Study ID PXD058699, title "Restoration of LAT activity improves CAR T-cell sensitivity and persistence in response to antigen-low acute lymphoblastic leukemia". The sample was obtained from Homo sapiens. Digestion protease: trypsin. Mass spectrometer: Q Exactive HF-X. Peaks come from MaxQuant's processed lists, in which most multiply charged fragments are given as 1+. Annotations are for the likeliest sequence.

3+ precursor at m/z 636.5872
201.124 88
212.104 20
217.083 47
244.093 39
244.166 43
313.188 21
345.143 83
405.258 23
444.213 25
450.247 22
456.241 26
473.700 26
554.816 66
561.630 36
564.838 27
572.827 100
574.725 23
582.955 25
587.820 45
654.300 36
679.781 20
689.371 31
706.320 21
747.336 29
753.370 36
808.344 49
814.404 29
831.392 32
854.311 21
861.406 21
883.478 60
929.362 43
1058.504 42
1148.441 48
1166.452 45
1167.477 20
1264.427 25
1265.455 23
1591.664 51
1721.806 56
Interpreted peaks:
244.166,y(2)
808.344,y(6)
1264.427,y(10)
854.311,y(14)++
201.124,b(2)
313.188,y(3)-H3PO4
450.247,y(4)-H3PO4
1166.452,y(10)-H3PO4
345.143,TDQ internal
444.213,TDQV internal
Best candidate: SITDQVSDSS(+79.97)PYHS(+79.97)PK
Estimated confidence: 0.60
Runners-up: SITDQVSDS(+79.97)SPYHS(+79.97)PK 0.20; SITDQVS(+79.97)DSSPYHS(+79.97)PK 0.05
These differ only in where the modification sits.
Source protein: Paired box protein Pax-9 (PAX9, P55771)
Position in protein: 206-221